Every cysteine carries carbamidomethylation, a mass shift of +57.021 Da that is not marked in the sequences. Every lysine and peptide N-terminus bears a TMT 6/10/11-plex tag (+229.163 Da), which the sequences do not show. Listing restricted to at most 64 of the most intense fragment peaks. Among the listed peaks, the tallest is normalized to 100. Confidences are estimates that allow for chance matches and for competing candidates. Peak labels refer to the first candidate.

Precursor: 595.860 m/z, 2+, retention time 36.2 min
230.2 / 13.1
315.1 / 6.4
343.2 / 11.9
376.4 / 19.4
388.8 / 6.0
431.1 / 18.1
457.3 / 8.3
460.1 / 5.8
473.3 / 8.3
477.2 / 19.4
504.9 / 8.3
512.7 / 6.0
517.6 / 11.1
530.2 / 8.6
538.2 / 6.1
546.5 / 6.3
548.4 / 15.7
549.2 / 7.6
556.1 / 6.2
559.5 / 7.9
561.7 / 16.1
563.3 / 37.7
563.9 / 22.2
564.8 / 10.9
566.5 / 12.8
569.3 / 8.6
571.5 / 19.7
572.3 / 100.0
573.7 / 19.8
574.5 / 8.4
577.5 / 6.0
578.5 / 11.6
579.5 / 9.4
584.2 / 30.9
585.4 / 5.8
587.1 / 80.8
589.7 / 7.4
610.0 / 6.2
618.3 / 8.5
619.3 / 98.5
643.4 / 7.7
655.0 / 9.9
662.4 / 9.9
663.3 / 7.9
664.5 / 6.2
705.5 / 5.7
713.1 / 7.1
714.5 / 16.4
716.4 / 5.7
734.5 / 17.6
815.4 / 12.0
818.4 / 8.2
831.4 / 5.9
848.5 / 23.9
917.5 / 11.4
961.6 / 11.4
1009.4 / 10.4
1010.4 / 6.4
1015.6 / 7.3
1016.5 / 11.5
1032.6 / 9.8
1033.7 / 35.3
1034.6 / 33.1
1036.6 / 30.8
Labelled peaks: y1 at 376.4 | y2 at 477.2 | y3 at 548.4 | y4 at 619.3 | y5 at 734.5 | y6 at 848.5 | b1 at 343.2 | b2 at 457.3 | b3 at 572.3 | b4 at 643.4 | b5 at 714.5 | b6 at 815.4 | y5-H2O at 716.4 | y6-NH3 at 831.4 | a1 at 315.1 | parent-H2O²⁺ at 587.1 | y3 iso1 at 549.2
Peptide: LNDAATK
Confidence: near certain
Modified residues: only the fixed ones; Calculated mass: 1189.7072 Da; Cleavages seen: 6 of 6; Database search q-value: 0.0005; Protein: Centrosomal protein of 97 kDa (CEP97, Q8IW35); Taxon: Homo sapiens; Order not fixed by the main ion series: none

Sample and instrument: The sample was obtained from Homo sapiens. Conditions of this sample: fraction: 2. Digestion protease: trypsin. Peptides were fragmented with CID and the spectra were recorded on Orbitrap Fusion Lumos. MS2 resolution: low (0.5 m/z tolerance).